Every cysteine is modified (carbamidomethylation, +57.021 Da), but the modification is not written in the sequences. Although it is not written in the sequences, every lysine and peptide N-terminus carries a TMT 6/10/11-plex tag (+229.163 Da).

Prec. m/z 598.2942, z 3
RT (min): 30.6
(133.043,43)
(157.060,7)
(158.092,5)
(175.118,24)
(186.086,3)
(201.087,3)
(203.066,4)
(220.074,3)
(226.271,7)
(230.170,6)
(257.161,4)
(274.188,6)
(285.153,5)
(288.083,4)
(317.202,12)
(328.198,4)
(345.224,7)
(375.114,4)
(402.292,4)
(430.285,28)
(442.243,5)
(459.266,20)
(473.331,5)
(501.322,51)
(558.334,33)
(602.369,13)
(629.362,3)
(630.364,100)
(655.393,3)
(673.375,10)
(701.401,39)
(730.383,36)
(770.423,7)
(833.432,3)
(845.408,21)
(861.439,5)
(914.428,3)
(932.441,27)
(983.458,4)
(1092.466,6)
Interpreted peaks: 175.118: y1 | 274.188: y2 | 345.224: y3 | 459.266: y4 | 558.334: y5 | 730.383: y7 | 845.408: y8 | 932.441: y9 | 1092.466: y10 | 317.202: b1 | 430.285: b2 | 501.322: b3 | 630.364: b4 | 701.401: b5 | 861.439: b6 | 158.092: y1-NH3 | 257.161: y2-NH3 | 328.198: y3-NH3 | 442.243: y4-NH3 | 914.428: y9-H2O | 402.292: a2 | 473.331: a3 | 602.369: a4 | 833.432: a6 | 186.086: NA internal | 201.087: AE internal | 203.066: SD internal | 285.153: VNA internal | 288.083: DGD internal | 375.114: SDGD internal | 133.043: immonium C(cam) | 230.170: intact tag
Leading candidate: SLAEACSDGDVNAVR 99%
Monoisotopic mass: 1791.8624 Da | Matched intensity: 92% | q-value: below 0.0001 | Protein: Ankyrin repeat and KH domain-containing protein 1 (ANKHD1, Q8IWZ3) | Residues: 208-222 | Observed mass: 1791.861 Da

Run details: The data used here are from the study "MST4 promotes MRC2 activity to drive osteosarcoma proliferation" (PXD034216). The sample analysed here came from Homo sapiens. Experimental condition: strain: SaOS-2; material: osteosarcoma cells; tmt mix: MST4 overexpression and empty vector control, three replicates each. Protein cleavage by trypsin. The fragmentation method was HCD, and the measurements were made on Orbitrap Fusion.